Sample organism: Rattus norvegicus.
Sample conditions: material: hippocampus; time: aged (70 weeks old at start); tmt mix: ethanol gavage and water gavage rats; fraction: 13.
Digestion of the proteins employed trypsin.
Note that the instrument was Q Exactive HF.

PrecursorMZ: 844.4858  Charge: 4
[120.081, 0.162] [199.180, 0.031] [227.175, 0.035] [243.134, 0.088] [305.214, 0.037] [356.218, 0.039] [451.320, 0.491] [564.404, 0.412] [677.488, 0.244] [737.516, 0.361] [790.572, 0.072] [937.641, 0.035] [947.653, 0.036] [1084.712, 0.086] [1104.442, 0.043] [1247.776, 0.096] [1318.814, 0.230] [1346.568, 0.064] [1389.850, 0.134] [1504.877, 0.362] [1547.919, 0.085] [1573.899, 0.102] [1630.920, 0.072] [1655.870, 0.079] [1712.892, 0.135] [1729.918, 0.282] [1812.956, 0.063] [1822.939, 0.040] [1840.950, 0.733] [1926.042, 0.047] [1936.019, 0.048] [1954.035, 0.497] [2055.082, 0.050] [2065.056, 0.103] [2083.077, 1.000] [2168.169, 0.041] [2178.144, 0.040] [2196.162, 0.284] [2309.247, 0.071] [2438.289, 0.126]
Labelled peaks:
* 451.320 = y1 +K(+304.21)
* 564.404 = y2 +L
* 677.488 = y3 +L
* 790.572 = y4 +L
* 937.641 = y5 +F
* 737.516 = b1 +(+304.21)-K(+304.21)
* 947.653 = b3 +PL
* 1084.712 = b4 +H
* 1247.776 = b5 +Y
* 1318.814 = b6 +A
* 1389.850 = b7 +A
* 1504.877 = b8 +D
* 1655.870 = b9 +C(+47.98)
* 1712.892 = b10 +G
* 1840.950 = b11 +Q
* 1954.035 = b12 +L
* 2083.077 = b13 +E
* 2196.162 = b14 +I
* 2309.247 = b15 +L
* 2438.289 = b16 +E
* 1822.939 = b11-18
* 1936.019 = b12-18
* 2065.056 = b13-18
* 2178.144 = b14-18
* 1812.956 = a11
* 1926.042 = a12
* 2055.082 = a13
* 2168.169 = a14
* 199.180 = int IL-28
* 227.175 = int IL
* 243.134 = int LE
* 356.218 = int LEI
* 120.081 = immonium F
* 305.214 = whole tag
Interpretation: (+304.21)-K(+304.21)PLHYAADC(+47.98)GQLEILEFLLLK(+304.21) (very likely, 90%)
Formula: C137[13C]21H255N29[15N]6O42S
Monoisotopic mass: 3373.9141 Da
Error: -0.0 ppm
Intensity explained: 91%
Bonds covered: 19 of 20
Protein match: Myotrophin (Mtpn, P62775)
Measured neutral mass: 3373.914 Da
Residues the ladder does not order: P2-L3